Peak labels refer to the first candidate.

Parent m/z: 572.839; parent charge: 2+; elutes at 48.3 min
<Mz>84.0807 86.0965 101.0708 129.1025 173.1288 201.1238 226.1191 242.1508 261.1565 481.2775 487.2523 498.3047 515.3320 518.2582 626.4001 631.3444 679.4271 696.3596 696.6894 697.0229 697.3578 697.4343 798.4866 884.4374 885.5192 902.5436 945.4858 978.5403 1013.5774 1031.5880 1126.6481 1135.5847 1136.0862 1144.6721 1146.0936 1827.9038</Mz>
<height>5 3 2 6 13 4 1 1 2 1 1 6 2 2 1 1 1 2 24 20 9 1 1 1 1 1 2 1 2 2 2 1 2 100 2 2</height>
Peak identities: 84.0807 is K-NH3 immonium; 86.0965 is L/I immonium; 101.0708 is Q immonium; 242.1508 is y2-H2O; 481.2775 is b4-NH3; 498.3047 is b4; 626.4001 is b5; 679.4271 is b6-H2O; 697.4343 is b6; 798.4866 is b7; 885.5192 is b8; 1013.5774 is b9; 1144.6721 is p
Candidate: RLLDKATSQL (0.90)
Modified residues: none
Chemical formula: C49H89N15O16
Calculated monoisotopic mass: 1143.6612 Da
Share of listed intensity explained: 54%
Backbone bonds with an ion: 6 of 9
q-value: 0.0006
Species: Homo sapiens
Measured neutral mass: 1143.663 Da
Residues whose order the peaks leave open: R1-D4

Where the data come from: The sample analysed here came from Homo sapiens. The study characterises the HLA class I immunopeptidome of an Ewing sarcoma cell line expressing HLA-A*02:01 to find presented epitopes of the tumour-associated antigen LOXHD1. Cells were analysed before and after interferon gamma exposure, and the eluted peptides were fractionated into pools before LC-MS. Sample conditions: run type: fraction series; strain: SK-N-MC expressing HLA-A*02:01; material: cells; health: Ewing sarcoma; treatment: untreated; extract: HLA class I peptides (bb7.2 immunoprecipitation); fraction: 7. Was there a digestion step? No, the peptides were measured without protease treatment. MS used: Orbitrap Fusion.